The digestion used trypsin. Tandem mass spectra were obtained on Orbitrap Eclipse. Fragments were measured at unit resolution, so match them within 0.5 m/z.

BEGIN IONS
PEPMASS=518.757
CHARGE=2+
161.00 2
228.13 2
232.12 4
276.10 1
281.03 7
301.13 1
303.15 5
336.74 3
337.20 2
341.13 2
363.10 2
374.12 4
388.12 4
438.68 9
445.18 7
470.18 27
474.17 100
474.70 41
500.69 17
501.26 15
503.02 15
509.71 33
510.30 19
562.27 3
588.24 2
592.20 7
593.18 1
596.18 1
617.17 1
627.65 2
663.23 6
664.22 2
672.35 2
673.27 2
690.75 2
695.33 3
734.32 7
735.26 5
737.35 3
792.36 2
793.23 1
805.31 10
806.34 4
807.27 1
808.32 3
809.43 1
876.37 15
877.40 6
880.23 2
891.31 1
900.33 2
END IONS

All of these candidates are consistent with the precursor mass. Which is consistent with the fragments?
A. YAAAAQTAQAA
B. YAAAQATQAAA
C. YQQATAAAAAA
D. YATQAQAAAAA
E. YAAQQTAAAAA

C. Matching the b and y ions to the spectrum gives 2 for A, 4 for B, 11 for C, 8 for D and 9 for E.

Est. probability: 0.99
What each peak is: 474.17 is b4-NH3 | 509.71 is precursor-H2O²⁺ | 876.37 is b9 | 805.31 is b8 | 445.18 is y6 | 734.32 is b7 | 592.20 is b5 | 877.40 is b9 M+1 | 663.23 is b6 | 303.15 is y4 | 806.34 is b8 M+1 | 374.12 is y5 | 232.12 is y3 | 161.00 is y2 | 664.22 is b6 M+1 | 593.18 is b5 M+1